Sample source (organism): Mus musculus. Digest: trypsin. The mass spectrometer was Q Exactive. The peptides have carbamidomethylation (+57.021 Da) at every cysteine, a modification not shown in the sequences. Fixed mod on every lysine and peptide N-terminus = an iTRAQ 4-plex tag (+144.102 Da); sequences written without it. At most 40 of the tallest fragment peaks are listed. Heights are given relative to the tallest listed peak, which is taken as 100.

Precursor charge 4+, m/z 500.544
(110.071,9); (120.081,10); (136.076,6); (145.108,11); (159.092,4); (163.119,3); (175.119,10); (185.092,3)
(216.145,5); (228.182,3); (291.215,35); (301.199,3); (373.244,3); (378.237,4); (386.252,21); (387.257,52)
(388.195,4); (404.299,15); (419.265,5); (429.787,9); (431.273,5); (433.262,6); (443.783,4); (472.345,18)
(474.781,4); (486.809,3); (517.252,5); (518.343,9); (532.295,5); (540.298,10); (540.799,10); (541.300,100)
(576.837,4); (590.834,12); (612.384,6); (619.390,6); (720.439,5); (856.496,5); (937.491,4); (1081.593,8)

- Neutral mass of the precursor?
  1998.147 Da, obtained as 4 × (m/z − 1.00728).

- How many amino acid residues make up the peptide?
  Residue count: 14.

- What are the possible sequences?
  FKGPFTDVVTTNLK (confidence 0.99)

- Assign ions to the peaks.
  {"291.215": "y1", "404.299": "y2", "518.343": "y3", "619.390": "y4", "720.439": "y5", "433.262": "b5++", "1081.593": "b7", "541.300": "b7++", "590.834": "b8++", "474.781": "b6-H2O++", "532.295": "b7-H2O++", "120.081": "imm(F)", "145.108": "cleaved tag"}

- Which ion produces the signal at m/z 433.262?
  What appears at m/z 433.262 is b5++, namely the first 5 residues (FKGPF), charge 2+.

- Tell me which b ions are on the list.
  b5, b7 and b8.

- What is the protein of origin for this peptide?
  Vesicle-associated membrane protein-associated protein A (Vapa, Q9WV55), residues 25 to 38.

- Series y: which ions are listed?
  y1, y2, y3, y4 and y5.